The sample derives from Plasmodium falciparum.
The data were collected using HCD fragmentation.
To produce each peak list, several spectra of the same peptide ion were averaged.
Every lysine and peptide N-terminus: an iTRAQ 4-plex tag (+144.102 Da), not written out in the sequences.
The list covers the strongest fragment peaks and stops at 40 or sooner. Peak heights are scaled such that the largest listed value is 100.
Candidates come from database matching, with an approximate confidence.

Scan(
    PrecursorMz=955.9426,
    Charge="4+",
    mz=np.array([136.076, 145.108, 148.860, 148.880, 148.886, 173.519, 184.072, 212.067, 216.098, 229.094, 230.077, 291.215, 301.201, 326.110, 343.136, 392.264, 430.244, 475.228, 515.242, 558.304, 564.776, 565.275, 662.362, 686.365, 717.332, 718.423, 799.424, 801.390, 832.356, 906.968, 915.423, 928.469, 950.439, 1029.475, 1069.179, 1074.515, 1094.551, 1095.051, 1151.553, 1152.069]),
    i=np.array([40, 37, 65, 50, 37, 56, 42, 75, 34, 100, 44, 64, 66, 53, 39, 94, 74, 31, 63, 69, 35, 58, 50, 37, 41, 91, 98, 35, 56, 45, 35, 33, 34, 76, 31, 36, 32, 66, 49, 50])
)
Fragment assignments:
y5 662.362
y6 799.424
y17(2+) 1094.551
y18(2+) 1151.553
b3 475.228
b5 717.332
b6 832.356
imm Y 136.076
whole tag 145.108
y17(2+) M+1 1095.051
y18(2+) M+1 1152.069
Match: NDTQNDTQNDTQNGTLENQETKEDHPNIYR (toss-up, 60%)